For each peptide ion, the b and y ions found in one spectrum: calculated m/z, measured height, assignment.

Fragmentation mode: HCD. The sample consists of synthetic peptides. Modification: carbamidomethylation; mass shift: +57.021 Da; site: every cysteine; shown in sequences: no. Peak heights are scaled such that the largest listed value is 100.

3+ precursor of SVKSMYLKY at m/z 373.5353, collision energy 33
182.081 / 26 (y1)
187.108 / 27 (b2)
310.176 / 100 (y2)
315.203 / 15 (b3)
402.235 / 45 (b4)
423.260 / 33 (y3)
466.749 / 6 (y7²⁺)
533.275 / 14 (b5)
586.324 / 15 (y4)
717.364 / 4 (y5)
804.396 / 13 (y6)

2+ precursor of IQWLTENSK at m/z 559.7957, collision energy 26
234.145 / 1 (y2)
242.150 / 48 (b2)
348.188 / 3 (y3)
428.229 / 8 (b3)
439.224 / 2 (y7²⁺)
477.230 / 5 (y4)
503.254 / 5 (y8²⁺)
541.313 / 2 (b4)
578.278 / 18 (y5)
691.362 / 20 (y6)
877.441 / 100 (y7)
1005.500 / 3 (y8)

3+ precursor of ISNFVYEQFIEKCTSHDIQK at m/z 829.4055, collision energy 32
147.113 / 6 (y1)
201.123 / 26 (b2)
275.171 / 12 (y2)
315.166 / 21 (b3)
388.255 / 20 (y3)
462.235 / 15 (b4)
503.282 / 14 (y4)
558.777 / 5 (y9²⁺)
640.341 / 6 (y5)
727.373 / 15 (y6)
753.375 / 5 (y12²⁺)
817.404 / 12 (y13²⁺)
828.421 / 13 (y7)
881.925 / 27 (y14²⁺)
963.457 / 100 (y15²⁺)
988.452 / 20 (y8)
1012.991 / 62 (y16²⁺)
1086.525 / 30 (y17²⁺)
1116.547 / 19 (y9)
1143.547 / 25 (y18²⁺)
1187.063 / 42 (y19²⁺)
1245.589 / 17 (y10)
1358.673 / 6 (y11)

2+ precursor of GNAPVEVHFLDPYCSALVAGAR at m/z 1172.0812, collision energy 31
172.072 / 2 (b2)
175.119 / 4 (y1)
243.109 / 4 (b3)
303.178 / 2 (y3)
340.162 / 2 (b4)
374.215 / 6 (y4)
473.283 / 2 (y5)
568.273 / 2 (b6)
667.341 / 5 (b7)
744.436 / 2 (y8)
804.400 / 14 (b8)
838.914 / 14 (y15²⁺)
888.448 / 2 (y16²⁺)
951.468 / 13 (b9)
952.970 / 6 (y17²⁺)
1051.030 / 17 (y19²⁺)
1064.552 / 7 (b10)
1067.530 / 2 (y10)
1086.549 / 6 (y20²⁺)
1164.583 / 100 (y11)
1179.579 / 17 (b11)
1279.610 / 23 (y12)
1392.694 / 22 (y13)
1539.762 / 27 (y14)
1676.821 / 24 (y15)
1775.890 / 5 (y16)
1904.932 / 2 (y17)

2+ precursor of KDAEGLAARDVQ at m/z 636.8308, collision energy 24
147.076 / 33 (y1)
244.129 / 38 (b2)
246.145 / 11 (y2)
315.166 / 12 (b3)
444.209 / 29 (b4)
456.749 / 6 (b9²⁺)
501.230 / 6 (b5)
514.262 / 54 (b10²⁺)
517.273 / 8 (y4)
563.796 / 100 (b11²⁺)
588.310 / 25 (y5)
614.314 / 42 (b6)
659.347 / 49 (y6)
685.352 / 14 (b7)
756.389 / 4 (b8)
772.431 / 14 (y7)
829.453 / 58 (y8)
958.495 / 19 (y9)
1027.517 / 8 (b10)
1029.532 / 40 (y10)
1126.585 / 11 (b11)
1144.559 / 58 (y11)

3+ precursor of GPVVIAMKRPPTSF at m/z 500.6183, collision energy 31
155.081 / 68 (b2)
166.086 / 24 (y1)
253.118 / 13 (y2)
254.150 / 25 (b3)
353.218 / 9 (b4)
416.737 / 3 (y7²⁺)
451.219 / 2 (y4)
466.302 / 3 (b5)
517.776 / 42 (y9²⁺)
548.271 / 25 (y5)
574.318 / 79 (y10²⁺)
623.852 / 97 (y11²⁺)
668.380 / 4 (b7)
673.387 / 100 (y12²⁺)
704.373 / 15 (y6)
721.913 / 5 (y13²⁺)
832.468 / 15 (y7)
963.508 / 13 (y8)
1034.545 / 25 (y9)
1147.629 / 8 (y10)

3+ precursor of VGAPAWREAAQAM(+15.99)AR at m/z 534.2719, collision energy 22
157.097 / 20 (b2)
228.134 / 20 (b3)
396.224 / 1 (b5)
464.229 / 4 (y4)
469.746 / 3 (b9²⁺)
505.264 / 3 (b10²⁺)
510.256 / 3 (y9²⁺)
569.294 / 1 (b11²⁺)
592.287 / 4 (y5)
603.296 / 8 (y10²⁺)
638.814 / 10 (y11²⁺)
663.324 / 3 (y6)
687.341 / 100 (y12²⁺)
722.859 / 14 (y13²⁺)
751.370 / 54 (y14²⁺)

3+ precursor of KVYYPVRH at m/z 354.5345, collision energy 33
156.077 / 100 (y1)
228.171 / 2 (b2)
254.653 / 17 (y4²⁺)
312.178 / 15 (y2)
391.234 / 8 (b3)
411.246 / 27 (y3)
453.763 / 10 (b7²⁺)
508.299 / 82 (y4)
554.297 / 4 (b4)
671.362 / 18 (y5)
834.426 / 6 (y6)

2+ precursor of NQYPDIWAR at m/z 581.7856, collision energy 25
175.119 / 1 (y1)
243.109 / 58 (b2)
246.156 / 3 (y2)
379.203 / 8 (y6²⁺)
406.172 / 28 (b3)
432.235 / 6 (y3)
460.735 / 6 (y7²⁺)
545.319 / 8 (y4)
660.346 / 4 (y5)
757.399 / 100 (y6)
920.462 / 57 (y7)

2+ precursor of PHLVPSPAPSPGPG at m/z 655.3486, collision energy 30
173.092 / 70 (y2)
230.114 / 18 (y3)
235.119 / 17 (b2)
327.166 / 100 (y4)
348.203 / 11 (b3)
414.198 / 6 (y5)
447.271 / 25 (b4)
511.251 / 16 (y6)
606.822 / 3 (y13²⁺)
631.356 / 8 (b6)
679.341 / 9 (y8)
799.446 / 23 (b8)
863.426 / 10 (y10)
896.499 / 3 (b9)
983.531 / 29 (b10)
1137.605 / 10 (b12)

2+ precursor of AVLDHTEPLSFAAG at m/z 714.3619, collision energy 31
147.076 / 35 (y2)
171.113 / 16 (b2)
218.114 / 21 (y3)
284.197 / 2 (b3)
365.182 / 6 (y4)
399.224 / 3 (b4)
432.217 / 31 (b8²⁺)
452.214 / 3 (y5)
488.759 / 18 (b9²⁺)
532.275 / 52 (b10²⁺)
536.283 / 15 (b5)
605.809 / 18 (b11²⁺)
637.330 / 23 (b6)
641.327 / 13 (b12²⁺)
662.351 / 8 (y7)
766.373 / 100 (b7)
863.426 / 11 (b8)
976.510 / 44 (b9)
1063.542 / 74 (b10)
1210.610 / 26 (b11)
1281.647 / 16 (b12)

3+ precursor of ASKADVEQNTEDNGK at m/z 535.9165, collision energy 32
147.113 / 7 (y1)
159.076 / 13 (b2)
204.134 / 18 (y2)
237.121 / 4 (b5²⁺)
286.656 / 2 (b6²⁺)
287.171 / 9 (b3)
318.177 / 41 (y3)
332.151 / 8 (y6²⁺)
351.177 / 22 (b7²⁺)
358.208 / 12 (b4)
389.172 / 2 (y7²⁺)
433.204 / 55 (y4)
453.202 / 2 (y8²⁺)
472.228 / 6 (b9²⁺)
473.235 / 55 (b5)
522.751 / 2 (b10²⁺)
562.247 / 72 (y5)
572.304 / 100 (b6)
663.294 / 89 (y6)
701.346 / 53 (b7)
724.337 / 6 (y13²⁺)
767.853 / 2 (y14²⁺)
777.337 / 85 (y7)
829.405 / 19 (b8)
905.396 / 12 (y8)
943.448 / 7 (b9)

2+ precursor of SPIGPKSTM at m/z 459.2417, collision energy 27
150.058 / 50 (y1)
185.092 / 49 (b2)
251.106 / 6 (y2)
282.147 / 2 (y5²⁺)
298.176 / 16 (b3)
334.192 / 2 (b7²⁺)
355.198 / 14 (b4)
367.199 / 6 (y7²⁺)
384.716 / 9 (b8²⁺)
415.726 / 73 (y8²⁺)
466.233 / 3 (y4)
563.286 / 32 (y5)
580.345 / 4 (b6)
620.307 / 100 (y6)
667.377 / 6 (b7)
733.391 / 58 (y7)
768.425 / 29 (b8)
830.444 / 4 (y8)